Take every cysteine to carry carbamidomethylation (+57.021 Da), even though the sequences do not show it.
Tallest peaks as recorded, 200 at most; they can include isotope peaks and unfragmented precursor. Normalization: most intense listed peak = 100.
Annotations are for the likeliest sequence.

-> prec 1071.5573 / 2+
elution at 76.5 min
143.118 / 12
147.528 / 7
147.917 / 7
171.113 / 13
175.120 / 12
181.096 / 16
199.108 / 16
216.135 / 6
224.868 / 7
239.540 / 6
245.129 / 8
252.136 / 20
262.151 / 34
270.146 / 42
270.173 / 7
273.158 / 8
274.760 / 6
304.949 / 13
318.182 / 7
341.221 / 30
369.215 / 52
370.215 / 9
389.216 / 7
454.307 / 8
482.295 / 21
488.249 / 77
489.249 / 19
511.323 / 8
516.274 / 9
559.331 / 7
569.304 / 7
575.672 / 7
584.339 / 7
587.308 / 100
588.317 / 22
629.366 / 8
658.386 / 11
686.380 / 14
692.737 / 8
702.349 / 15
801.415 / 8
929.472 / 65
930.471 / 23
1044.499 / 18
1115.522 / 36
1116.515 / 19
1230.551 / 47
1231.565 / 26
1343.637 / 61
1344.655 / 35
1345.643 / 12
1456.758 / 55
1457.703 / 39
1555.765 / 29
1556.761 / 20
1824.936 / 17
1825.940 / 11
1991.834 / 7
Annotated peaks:
| m/z | ion |
|---|---|
| 587.308 | b6 |
| 488.249 | y4 |
| 929.472 | y9 |
| 1343.637 | y13 |
| 1456.758 | y14 |
| 369.215 | int. PTAV |
| 1230.551 | y12 |
| 270.146 | int. PTA |
| 1115.522 | y11 |
| 262.151 | y2 |
| 1231.565 | y12 isotope |
| 930.471 | y9 isotope |
| 588.317 | b6 isotope |
| 482.295 | int. PTAVI |
| 252.136 | int. PTA-H2O |
| 489.249 | y4 isotope |
| 1044.499 | y10 |
| 1824.936 | y18 |
| 181.096 | int. PT-H2O |
| 199.108 | int. PT |
| 702.349 | y6 |
| 686.380 | b7 |
| 171.113 | b2 |
| 175.120 | y1 |
| 143.118 | a2 |
| 1825.940 | y18 isotope |
| 516.274 | b5 |
| 801.415 | y7 |
| 245.129 | y2-NH3 |
| 569.304 | b6-H2O |
| 318.182 | b3 |
Proposed sequence: GIFPTAVIIDADGAVDVPESR (confidence 0.99)
Matched intensity: 72%; Cleavages seen: 15 of 20; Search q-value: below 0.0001; Protein match: Proteasome subunit beta (prcB, P9WHT9); Residues: 246-266; Residues whose order the peaks leave open: G1-I2, P4-T5, G13-A14, D16-V17, P18-E19

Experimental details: The sample analysed here came from Mycobacterium tuberculosis. Sample conditions: material: cells; medium: Middlebrook 7H9 with OADC; extract: whole-cell lysate, in-gel trypsin digest. Proteins were subjected to digestion with trypsin. Recorded on Q Exactive.